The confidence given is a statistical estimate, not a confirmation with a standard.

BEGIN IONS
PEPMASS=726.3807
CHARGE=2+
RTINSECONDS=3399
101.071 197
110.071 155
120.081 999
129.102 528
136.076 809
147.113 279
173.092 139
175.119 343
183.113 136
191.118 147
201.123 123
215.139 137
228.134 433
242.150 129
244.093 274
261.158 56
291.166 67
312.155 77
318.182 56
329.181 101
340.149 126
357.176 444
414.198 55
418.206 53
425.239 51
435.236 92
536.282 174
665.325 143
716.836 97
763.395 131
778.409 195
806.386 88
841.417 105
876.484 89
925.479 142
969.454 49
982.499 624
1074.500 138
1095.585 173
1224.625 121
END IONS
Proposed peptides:
* INELGFIQ(deam)TPYR (confidence 99%)
Formula: C67H102N16O20
Share of listed intensity explained: 65%
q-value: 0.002
Observed mass: 1450.747 Da
Fragment matches:
120.081  imm F
136.076  imm Y
175.119  y1
228.134  b2
244.093  internal-NE
261.158  internal-FI
318.182  internal-LGF
329.181  a3
340.149  b3-NH3
357.176  b3
414.198  internal-NELG
418.206  y3-NH3
435.236  y3
536.282  y4
665.325  y5
778.409  y6
925.479  y7
982.499  y8
1095.585  y9
1224.625  y10

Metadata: The protease used was trypsin. Source instrument: Q Exactive HF.